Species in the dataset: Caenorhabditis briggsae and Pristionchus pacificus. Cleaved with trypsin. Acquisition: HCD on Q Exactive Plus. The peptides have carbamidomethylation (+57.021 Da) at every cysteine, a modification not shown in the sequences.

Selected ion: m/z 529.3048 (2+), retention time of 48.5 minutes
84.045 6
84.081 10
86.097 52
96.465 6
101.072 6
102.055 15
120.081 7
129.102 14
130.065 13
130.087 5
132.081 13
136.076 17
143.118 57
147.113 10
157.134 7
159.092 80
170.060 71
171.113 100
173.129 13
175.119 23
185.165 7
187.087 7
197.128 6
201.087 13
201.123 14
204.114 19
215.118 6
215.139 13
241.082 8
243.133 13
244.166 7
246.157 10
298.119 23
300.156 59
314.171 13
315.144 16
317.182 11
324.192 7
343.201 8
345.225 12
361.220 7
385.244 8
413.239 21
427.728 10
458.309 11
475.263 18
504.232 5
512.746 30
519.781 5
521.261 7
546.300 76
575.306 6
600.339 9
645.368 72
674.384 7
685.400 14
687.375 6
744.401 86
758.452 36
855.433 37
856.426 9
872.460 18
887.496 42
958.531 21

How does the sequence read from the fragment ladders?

The precursor appears at m/z 529.3048 with charge 2+; its neutral mass is 1056.595 Da.

y ions, from the C-terminus, starting at water plus a proton (19.018):
y1 175.119: +156.101 = R
y3 361.220: +186.101 = a gap that fits S + V (order open)
y4 475.263: +114.043 = N
y5 546.300: +71.037 = A
y6 645.368: +99.068 = V
y7 758.452: +113.084 = L/I
y8 887.496: +129.044 = E
y9 958.531: +71.035 = A
The last y ion falls 99.07 short of MH+, which corresponds to V

b ions in order from the N-terminus, measured from a proton (1.007):
b2 171.113: +170.106 = a gap that fits A + V, or G + L/I (order open)
b3 300.156: +129.043 = E
b4 413.239: +113.083 = L/I

Reading, N- to C-terminus: VAELVAN<gap 186.101>R (unresolved stretches are given as masses). L is written for L/I.

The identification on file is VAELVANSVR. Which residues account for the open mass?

186.101 = SV (calculated 186.100)
Its calculated mass is 1056.593 Da, and the precursor gives 1056.595.

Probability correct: 0.99
Labelled peaks:
Imm-E-H2O 84.05
Imm-L/I 86.10
Imm-E 102.06
a2 143.12
b2 171.11
y1 175.12
internal AE 201.09
internal EL-CO 215.14
internal EL 243.13
b3 300.16
internal AEL 314.17
y3 361.22
a4 385.24
b4 413.24
y4 475.26
y5 546.30
y6 645.37
y7 758.45
y8 887.50
y9 958.53
Likely interfering peptide: WQGNDIVAR, charge 2, m/z 529.77; its peaks: y2 246.16, b2 315.14, y3 345.23, y4 458.31, y6 687.38, y7 744.40, y8 872.46